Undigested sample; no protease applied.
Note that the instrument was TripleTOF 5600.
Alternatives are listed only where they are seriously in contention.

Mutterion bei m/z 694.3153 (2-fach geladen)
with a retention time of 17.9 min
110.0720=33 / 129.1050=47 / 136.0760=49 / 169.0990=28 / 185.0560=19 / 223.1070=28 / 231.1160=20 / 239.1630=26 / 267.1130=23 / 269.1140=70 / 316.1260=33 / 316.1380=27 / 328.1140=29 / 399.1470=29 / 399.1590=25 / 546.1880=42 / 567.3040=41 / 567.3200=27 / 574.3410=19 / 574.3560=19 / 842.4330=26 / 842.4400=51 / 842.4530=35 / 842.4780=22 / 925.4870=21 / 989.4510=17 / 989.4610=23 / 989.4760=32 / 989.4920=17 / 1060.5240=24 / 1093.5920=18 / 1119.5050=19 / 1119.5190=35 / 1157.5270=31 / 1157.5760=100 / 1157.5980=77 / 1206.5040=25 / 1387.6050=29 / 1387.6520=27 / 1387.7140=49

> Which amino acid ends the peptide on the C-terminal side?
Tyrosine (Y).

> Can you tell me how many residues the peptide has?
Residue count: 13.

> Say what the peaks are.
y2 +SY: 269.1140
y5 +KGL: 567.3200
y8 +FGA: 842.4400
y9 +M[Oxidation]: 989.4760
y10 +A: 1060.5240
y11 +P: 1157.5760
b3 +DDP: 328.1140
b4 +A: 399.1470
b5 +M[Oxidation]: 546.1880
b11: 1119.5190
y9-CH4SO: 925.4870
imm(Y): 136.0760

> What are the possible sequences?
{"DDPAM[Oxidation]FGAKGLSY": 0.99}

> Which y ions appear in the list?
y2, y5, y8, y9, y10 and y11.

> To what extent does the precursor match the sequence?
The deviation from the calculated m/z of 694.3136 is +2.5 ppm.

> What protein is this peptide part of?
Adenosine deaminase 2 (ADA2, Q9NZK5), residues 441 to 453.

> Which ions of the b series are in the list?
b3, b4, b5 and b11.